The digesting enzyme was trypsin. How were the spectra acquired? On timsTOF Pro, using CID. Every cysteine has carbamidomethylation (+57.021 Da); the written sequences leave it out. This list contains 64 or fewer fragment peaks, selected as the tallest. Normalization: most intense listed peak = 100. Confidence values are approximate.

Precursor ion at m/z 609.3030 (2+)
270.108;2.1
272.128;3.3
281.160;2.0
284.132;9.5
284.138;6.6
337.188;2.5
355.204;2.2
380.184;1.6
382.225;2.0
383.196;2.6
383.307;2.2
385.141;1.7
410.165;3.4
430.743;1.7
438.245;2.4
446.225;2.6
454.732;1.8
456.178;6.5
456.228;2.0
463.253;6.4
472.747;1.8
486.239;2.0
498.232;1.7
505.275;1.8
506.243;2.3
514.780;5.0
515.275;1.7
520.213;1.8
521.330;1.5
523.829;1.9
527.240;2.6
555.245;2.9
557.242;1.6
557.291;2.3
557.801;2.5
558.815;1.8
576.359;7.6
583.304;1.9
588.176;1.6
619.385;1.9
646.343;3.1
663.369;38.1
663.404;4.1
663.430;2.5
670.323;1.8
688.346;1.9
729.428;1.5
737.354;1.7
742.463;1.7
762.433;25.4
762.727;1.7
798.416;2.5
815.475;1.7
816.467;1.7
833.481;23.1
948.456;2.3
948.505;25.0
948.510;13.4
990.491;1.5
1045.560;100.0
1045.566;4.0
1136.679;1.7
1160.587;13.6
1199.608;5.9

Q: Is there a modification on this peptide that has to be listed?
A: The answer is no.

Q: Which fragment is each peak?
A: 463.253: y3, 663.369: y5, 762.433: y6, 833.481: y7, 948.505: y8, 1045.560: y9, 1160.587: y10, 385.141: b4, 456.178: b5, 555.245: b6, 446.225: y3-NH3, 646.343: y5-NH3, 737.354: b8-H2O, 383.196: internal PDAV

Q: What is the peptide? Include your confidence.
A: GDPDAVSICKR [confident, 99%]

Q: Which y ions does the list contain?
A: y3, y5, y6, y7, y8, y9 and y10.